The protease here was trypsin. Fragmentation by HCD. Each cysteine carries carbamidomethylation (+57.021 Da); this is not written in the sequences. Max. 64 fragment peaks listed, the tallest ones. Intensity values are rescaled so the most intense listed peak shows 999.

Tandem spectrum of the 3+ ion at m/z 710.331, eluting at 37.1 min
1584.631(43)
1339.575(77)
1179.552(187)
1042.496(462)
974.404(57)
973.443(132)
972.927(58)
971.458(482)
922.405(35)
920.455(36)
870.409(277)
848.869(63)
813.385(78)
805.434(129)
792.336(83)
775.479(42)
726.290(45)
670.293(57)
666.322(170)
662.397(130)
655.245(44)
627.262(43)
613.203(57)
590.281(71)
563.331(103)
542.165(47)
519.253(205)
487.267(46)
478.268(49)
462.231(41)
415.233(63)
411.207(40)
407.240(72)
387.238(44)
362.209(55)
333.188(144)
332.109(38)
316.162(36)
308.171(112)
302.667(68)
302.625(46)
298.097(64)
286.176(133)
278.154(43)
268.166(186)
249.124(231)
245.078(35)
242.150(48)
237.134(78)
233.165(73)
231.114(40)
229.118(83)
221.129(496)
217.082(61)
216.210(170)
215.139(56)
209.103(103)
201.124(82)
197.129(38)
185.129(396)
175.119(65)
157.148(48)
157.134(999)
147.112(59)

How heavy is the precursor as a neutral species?
Neutral mass = 3 × (m/z − 1.00728) = 2127.971 Da.

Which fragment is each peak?
175.119 -> y1; 333.188 -> y3; 462.231 -> y4; 519.253 -> y5; 666.322 -> y6; 813.385 -> y7; 870.409 -> y8; 971.458 -> y9; 1042.496 -> y10; 1179.552 -> y11; 590.281 -> y11++; 1339.575 -> y12; 670.293 -> y12++; 792.336 -> y14++; 848.869 -> y15++; 922.405 -> y16++; 972.927 -> y17++; 185.129 -> b2; 286.176 -> b3; 316.162 -> y3-NH3; 268.166 -> b3-H2O; 415.233 -> b4-H2O; 157.134 -> a2; 197.129 -> int IT-H2O; 201.124 -> int ID-CO; 209.103 -> int HA; 215.139 -> int IT; 217.082 -> int DE-CO; 221.129 -> int TF-CO; 229.118 -> int ID; 231.114 -> int TF-H2O; 245.078 -> int DE; 249.124 -> int TF; 298.097 -> int CH; 362.209 -> int ITF; 542.165 -> int DECH

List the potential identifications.
AITFIDECHATGFFGETGR - 99%